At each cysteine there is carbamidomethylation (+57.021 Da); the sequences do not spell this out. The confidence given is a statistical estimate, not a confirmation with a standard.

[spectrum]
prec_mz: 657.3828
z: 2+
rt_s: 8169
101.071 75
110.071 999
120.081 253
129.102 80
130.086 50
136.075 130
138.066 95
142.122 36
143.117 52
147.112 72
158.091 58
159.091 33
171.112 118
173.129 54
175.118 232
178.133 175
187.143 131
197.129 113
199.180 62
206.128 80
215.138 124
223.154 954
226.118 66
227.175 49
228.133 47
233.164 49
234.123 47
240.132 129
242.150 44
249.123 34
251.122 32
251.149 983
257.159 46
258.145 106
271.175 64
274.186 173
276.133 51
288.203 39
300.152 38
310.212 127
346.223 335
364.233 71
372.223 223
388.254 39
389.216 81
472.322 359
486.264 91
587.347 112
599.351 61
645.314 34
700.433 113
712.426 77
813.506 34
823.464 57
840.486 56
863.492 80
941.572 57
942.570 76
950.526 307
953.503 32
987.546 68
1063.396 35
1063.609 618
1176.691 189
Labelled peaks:
y1 +R 175.118
y2 +L 288.203
y4 +AI 472.322
y5 +D 587.347
y6 +L 700.433
y7 +Y 863.492
y8 +S 950.526
y9 +L 1063.609
y10 +L 1176.691
b2 +HL 251.149
b3 +L 364.233
y1-NH3 158.091
y2-NH3 271.175
b3-H2O 346.223
a2 223.154
int(LL-CO) 199.180
int(LL) 227.175
int(LDA) 300.152
imm(H) 110.071
imm(Y) 136.075
Putative IDs:
* HLLSYLDAILR (99%)
PTMs: none
Elemental formula: C61H100N16O16
Calculated mass: 1312.7503 Da
Share of listed intensity explained: 62%
Bonds covered: 9 of 10
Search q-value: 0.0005
Neutral mass: 1312.751 Da
Order taken from the database: A8-I9

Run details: enzyme=trypsin. Instrument: Q Exactive, HCD.